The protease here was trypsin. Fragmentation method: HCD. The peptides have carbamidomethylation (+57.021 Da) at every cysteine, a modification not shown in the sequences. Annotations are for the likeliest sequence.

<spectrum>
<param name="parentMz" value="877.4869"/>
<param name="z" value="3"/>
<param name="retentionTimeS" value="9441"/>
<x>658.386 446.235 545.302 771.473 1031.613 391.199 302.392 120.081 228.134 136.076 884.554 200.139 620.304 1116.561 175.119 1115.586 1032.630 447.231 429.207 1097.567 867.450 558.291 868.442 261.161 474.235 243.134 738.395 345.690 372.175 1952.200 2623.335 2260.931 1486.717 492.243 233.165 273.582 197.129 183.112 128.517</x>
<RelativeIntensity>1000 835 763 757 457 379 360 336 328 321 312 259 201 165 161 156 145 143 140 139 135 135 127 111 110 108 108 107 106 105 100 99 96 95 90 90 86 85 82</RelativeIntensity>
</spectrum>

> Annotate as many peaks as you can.
658.386	y6
446.235	y4
545.302	y5
771.473	y7
1031.613	y9
391.199	b3
120.081	imm(F)
228.134	b2
136.076	imm(Y)
884.554	y8
200.139	a2
620.304	b5
175.119	y1
1032.630	y9 13C
447.231	y4 13C
429.207	y4-NH3
1097.567	b10-H2O
261.161	internal IF
474.235	b4-H2O
243.134	internal LE
372.175	internal LEE
492.243	b4
233.165	internal IF-CO
197.129	internal PV

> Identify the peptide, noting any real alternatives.
#1 NLYTQPVEAVLEEIFLLIVPSSR - 99%

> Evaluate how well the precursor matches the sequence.
The computed m/z is 877.4862; the error is therefore +0.8 ppm.

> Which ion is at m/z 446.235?
mz=446.235; ion=y4; description=the last 4 residues (PSSR), charge 1+